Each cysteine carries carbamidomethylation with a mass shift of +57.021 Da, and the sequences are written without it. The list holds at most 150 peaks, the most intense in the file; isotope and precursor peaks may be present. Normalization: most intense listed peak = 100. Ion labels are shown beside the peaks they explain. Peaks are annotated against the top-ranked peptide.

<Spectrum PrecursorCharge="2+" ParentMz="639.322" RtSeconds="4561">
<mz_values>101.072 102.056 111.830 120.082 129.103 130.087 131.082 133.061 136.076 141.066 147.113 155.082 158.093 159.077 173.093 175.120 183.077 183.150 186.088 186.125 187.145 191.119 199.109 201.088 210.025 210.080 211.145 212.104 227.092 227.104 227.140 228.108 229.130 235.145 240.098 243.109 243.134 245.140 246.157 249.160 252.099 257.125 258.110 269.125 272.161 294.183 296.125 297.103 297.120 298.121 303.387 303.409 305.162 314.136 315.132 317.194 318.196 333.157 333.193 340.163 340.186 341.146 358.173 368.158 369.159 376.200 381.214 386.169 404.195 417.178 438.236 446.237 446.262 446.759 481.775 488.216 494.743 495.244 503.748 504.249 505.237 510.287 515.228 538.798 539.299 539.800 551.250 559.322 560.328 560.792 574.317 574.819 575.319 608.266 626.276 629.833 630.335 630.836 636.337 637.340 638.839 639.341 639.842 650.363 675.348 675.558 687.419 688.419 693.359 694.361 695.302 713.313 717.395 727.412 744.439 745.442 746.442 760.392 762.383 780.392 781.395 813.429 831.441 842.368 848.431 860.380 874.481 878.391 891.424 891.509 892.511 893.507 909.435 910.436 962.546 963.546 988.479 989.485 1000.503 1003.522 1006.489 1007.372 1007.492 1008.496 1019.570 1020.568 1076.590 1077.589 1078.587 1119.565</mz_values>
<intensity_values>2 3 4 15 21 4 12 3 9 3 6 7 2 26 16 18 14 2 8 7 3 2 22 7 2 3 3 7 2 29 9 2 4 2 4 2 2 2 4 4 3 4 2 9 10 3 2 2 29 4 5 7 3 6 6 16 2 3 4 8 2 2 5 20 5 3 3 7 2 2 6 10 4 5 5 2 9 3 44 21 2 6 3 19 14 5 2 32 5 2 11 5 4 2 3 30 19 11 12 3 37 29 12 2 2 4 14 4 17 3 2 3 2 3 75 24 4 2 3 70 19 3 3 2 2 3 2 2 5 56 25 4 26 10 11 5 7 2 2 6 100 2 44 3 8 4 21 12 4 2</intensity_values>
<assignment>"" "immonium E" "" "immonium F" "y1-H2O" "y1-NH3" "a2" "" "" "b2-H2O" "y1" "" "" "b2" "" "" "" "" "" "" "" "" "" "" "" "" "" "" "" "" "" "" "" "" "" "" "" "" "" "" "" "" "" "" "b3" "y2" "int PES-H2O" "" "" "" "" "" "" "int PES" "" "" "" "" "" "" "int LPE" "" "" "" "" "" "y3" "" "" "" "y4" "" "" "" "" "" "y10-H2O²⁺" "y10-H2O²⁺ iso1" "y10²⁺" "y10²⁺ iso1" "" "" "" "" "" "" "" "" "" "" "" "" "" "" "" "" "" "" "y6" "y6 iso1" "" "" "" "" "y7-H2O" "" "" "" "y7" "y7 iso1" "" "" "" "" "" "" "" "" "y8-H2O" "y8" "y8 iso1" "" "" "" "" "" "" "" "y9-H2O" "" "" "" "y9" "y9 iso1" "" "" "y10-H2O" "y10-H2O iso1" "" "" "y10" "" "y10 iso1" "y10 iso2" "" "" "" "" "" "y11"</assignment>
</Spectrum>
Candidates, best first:
* SALPESGPTGSFK (0.99)
Chemical formula: C56H88N14O20
Calculated mass: 1276.6299 Da
Explained intensity: 35%
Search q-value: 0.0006
Protein: Delta(3,5)-Delta(2,4)-dienoyl-CoA isomerase, mitochondrial (Dmel\CG9577, Q9W5W8)
Residues: 29-41
Organism: Drosophila melanogaster
Neutral mass: 1276.629 Da
Specificity: one end was not made by the enzyme
Order not shown by the fragments: S1-A2, P8-T9

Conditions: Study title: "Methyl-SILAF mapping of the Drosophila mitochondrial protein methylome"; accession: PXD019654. The sample derives from Drosophila melanogaster. Cleaved with trypsin. Fragmentation by HCD.